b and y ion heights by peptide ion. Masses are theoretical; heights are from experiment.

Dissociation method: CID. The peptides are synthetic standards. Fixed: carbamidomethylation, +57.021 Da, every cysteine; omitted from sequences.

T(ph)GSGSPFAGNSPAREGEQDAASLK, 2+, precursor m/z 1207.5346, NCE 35
347.229 1 y3
418.266 1 y4
489.303 27 y5
604.330 2 y6
686.347 1 y13^2
714.249 1 b7
729.863 1 y14^2
732.389 5 y7
777.323 2 b16^2
786.884 2 y15^2
815.395 2 y16^2
841.844 2 b17^2
842.308 2 b9
850.914 2 y17^2
861.431 2 y8
905.873 2 b18^2
918.453 7 y9
924.448 2 y18^2
956.351 2 b10
963.387 2 b19^2
972.974 27 y19^2
998.905 2 b20^2
1016.490 15 y20^2
1034.424 2 b21^2
1043.383 3 b11
1045.001 19 y21^2
1047.495 5 y10
1077.940 2 b22^2
1088.517 32 y22^2
1117.028 100 y23^2
1134.482 3 b23^2
1140.436 34 b12
1367.574 2 b14
1371.686 5 y13
1458.718 3 y14
1496.617 3 b15
1553.638 4 b16
1572.761 4 y15
1629.783 6 y16
1682.681 3 b17
1700.820 2 y17
1810.739 2 b18
1925.766 10 b19
1996.803 2 b20

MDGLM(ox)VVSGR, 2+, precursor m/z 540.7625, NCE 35
175.119 2 y1
232.140 14 y2
247.075 11 b2
304.096 13 b3
319.172 87 y3
332.676 6 y6^2
389.218 25 y7^2
417.180 20 b4
418.241 100 y4
475.242 11 y9^2
517.309 79 y5
564.216 21 b5
663.284 33 b6
664.345 82 y6
762.352 40 b7
777.429 5 y7
834.450 38 y8
849.384 8 b8
906.406 1 b9
949.477 15 y9

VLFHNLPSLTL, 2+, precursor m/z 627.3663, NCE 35
233.150 23 y2
346.234 2 y3
411.237 1 b7^2
433.266 5 y4
454.753 2 b8^2
497.287 7 b4
511.295 15 b9^2
521.290 2 y9^2
530.318 71 y5
561.819 100 b10^2
577.832 2 y10^2
611.330 6 b5
643.403 2 y6
724.414 59 b6
757.445 1 y7
821.467 5 b7
894.504 2 y8
908.499 6 b8
1021.583 44 b9
1041.573 5 y9
1122.631 3 b10

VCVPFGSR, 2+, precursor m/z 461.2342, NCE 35
260.106 39 b2
319.172 1 y3
331.685 3 y6^2
359.175 42 b3
411.700 8 y7^2
563.294 100 y5
662.362 53 y6
822.393 2 y7

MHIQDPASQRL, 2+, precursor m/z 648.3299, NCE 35
269.107 51 b2
288.203 2 y2
336.195 1 y6^2
382.191 43 b3
416.262 3 y3
503.294 7 y4
504.732 1 b9^2
510.249 14 b4
514.280 2 y9^2
574.331 7 y5
582.783 40 b10^2
625.276 70 b5
671.383 100 y6
786.410 24 y7
793.366 4 b7
880.398 2 b8
914.469 44 y8
1008.457 1 b9
1027.553 55 y9

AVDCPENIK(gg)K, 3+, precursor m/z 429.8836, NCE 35
171.113 13 b2
286.140 3 b3
308.692 2 y4^2
373.214 3 y5^2
389.251 8 y2
421.740 12 y6^2
446.170 4 b4
502.335 19 y3
543.223 2 b5
559.269 100 y8^2
608.803 5 y9^2
616.378 6 y4
672.266 1 b6
786.309 2 b7
842.473 9 y6

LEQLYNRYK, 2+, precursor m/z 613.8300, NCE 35
243.134 15 b2
310.176 7 y2
371.193 29 b3
372.195 6 y5^2
428.737 4 y6^2
459.246 3 b7^2
466.277 12 y3
484.277 100 b4
492.767 78 y7^2
540.777 3 b8^2
557.288 43 y8^2
580.320 31 y4
647.340 3 b5
743.383 73 y5
856.468 44 y6
917.484 14 b7
984.526 25 y7
1080.547 12 b8
1113.569 2 y8

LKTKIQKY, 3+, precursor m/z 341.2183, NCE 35
182.081 4 y1
242.186 8 b2
276.163 5 y4^2
292.710 3 b5^2
310.176 2 y2
390.734 100 y6^2
420.787 11 b7^2
438.235 4 y3
454.782 41 y7^2
471.329 2 b4
551.319 7 y4

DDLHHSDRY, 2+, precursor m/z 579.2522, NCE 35
338.182 25 y2
339.154 11 y5^2
407.683 51 y6^2
453.209 21 y3
464.225 79 y7^2
481.204 33 b4
488.715 26 b8^2
521.739 39 y8^2
540.241 48 y4
618.263 14 b5
677.300 100 y5
705.295 3 b6
814.359 11 y6
820.322 12 b7

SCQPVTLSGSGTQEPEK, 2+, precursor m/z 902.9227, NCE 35
373.208 17 y3
376.129 12 b3
473.181 2 b4
502.251 7 y4
572.250 16 b5
617.302 1 y12^2
630.309 4 y5
673.297 9 b6
715.362 16 y14^2
731.357 6 y6
779.391 24 y15^2
786.381 29 b7
788.378 19 y7
859.407 3 y16^2
873.413 16 b8
875.411 12 y8
930.435 3 b9
932.432 44 y9
1017.467 6 b10
1019.464 100 y10
1074.488 2 b11
1132.548 32 y11
1175.536 3 b12
1233.596 58 y12
1303.595 7 b13
1332.664 4 y13
1429.717 82 y14
1432.637 20 b14
1557.776 4 y15
1658.733 3 b16

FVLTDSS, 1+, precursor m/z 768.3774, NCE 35
247.144 16 b2
308.109 3 y3
360.228 22 b3
409.157 25 y4
461.276 34 b4
522.241 72 y5
576.303 100 b5
621.309 3 y6
663.335 98 b6